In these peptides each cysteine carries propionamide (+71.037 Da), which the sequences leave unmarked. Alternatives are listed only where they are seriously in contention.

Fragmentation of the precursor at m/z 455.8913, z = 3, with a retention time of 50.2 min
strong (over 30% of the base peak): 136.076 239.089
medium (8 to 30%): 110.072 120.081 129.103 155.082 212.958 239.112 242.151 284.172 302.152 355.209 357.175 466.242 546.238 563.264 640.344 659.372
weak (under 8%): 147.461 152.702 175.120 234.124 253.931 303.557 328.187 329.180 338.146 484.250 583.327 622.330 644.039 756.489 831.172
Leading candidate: PGFFNYGVEAHK
Assignment confidence: firm
Close rivals: -
PTMs: none | Formula: C65H88N16O17 | Calculated mass: 1364.6513 Da | Mass error: +0.5 ppm | Explained intensity: 53% | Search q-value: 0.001 | From protein: Ribosyldihydronicotinamide dehydrogenase [quinone] (NQO2, Q3SZT2) | Cleavage: one end was not made by the enzyme | Order not shown by the fragments: P1-G2, F4-N5, H11-K12
Fragment assignments: 136.076 (imm. Y), 640.344 (y6), 110.072 (imm. H), 546.238 (b5-NH3), 120.081 (imm. F), 129.103 (y1-H2O), 563.264 (b5), 284.172 (y2), 302.152 (b3), 355.209 (y3), 357.175 (internal GVEA), 155.082 (b2), 466.242 (y4-H2O), 484.250 (y4), 583.327 (y5), 622.330 (y6-H2O), 338.146 (internal EAH)

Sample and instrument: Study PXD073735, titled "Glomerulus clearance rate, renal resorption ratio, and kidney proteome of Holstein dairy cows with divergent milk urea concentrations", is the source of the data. Organism: Bos taurus. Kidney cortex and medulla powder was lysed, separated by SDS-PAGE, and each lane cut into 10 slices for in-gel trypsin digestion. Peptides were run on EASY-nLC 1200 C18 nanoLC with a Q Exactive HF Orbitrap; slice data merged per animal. The sample: strain: German Holstein; material: kidney cortex and medulla; medium: total mixed ration, 15% crude protein. Digest: trypsin. Spectrometer: Q Exactive HF.